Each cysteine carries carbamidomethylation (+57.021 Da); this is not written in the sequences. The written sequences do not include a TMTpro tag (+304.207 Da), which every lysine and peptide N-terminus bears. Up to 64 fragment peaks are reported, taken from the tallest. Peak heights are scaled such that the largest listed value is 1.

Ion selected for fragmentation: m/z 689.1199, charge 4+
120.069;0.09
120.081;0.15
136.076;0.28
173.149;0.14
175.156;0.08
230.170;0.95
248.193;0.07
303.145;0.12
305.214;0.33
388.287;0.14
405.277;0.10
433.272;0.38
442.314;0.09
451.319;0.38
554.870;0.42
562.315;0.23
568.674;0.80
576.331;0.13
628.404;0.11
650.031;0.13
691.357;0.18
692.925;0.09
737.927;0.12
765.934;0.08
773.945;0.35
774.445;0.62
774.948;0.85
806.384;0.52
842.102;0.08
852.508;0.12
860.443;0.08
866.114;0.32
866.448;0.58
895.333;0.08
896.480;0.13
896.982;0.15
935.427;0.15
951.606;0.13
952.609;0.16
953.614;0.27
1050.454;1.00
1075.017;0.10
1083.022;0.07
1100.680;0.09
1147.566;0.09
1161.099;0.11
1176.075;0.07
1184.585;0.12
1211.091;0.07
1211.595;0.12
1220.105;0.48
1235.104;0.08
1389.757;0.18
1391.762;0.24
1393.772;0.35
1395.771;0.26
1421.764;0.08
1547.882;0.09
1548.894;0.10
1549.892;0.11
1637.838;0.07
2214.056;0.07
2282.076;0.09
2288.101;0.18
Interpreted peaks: 451.319 y1, 442.314 y2(2+), 554.870 y4(2+), 628.404 y5(2+), 692.925 y6(2+), 852.508 y8(2+), 568.674 y8(3+), 650.031 y10(3+), 1161.099 y13(2+), 433.272 b1, 562.315 b2, 691.357 b3, 806.384 b4, 935.427 b5, 1050.454 b6, 405.277 a1, 120.081 F immonium, 136.076 Y immonium, 305.214 intact tag
Candidate: QEEDEDYREFPQKK
Confidence in the match: confident
Competing matches: none found
Modified residues: only the fixed ones
Theoretical neutral mass: 2752.4490 Da
Backbone bonds with an ion: 11 of 13
Protein match: Zinc finger protein 512 (ZNF512, Q96ME7)
Location: 107-120
Observed mass: 2752.450 Da
Residues the ladder does not order: Y7-R8, P11-Q12

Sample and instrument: Organism(s): Homo sapiens. Digestion protease: trypsin. Setup: Orbitrap Exploris 480, HCD.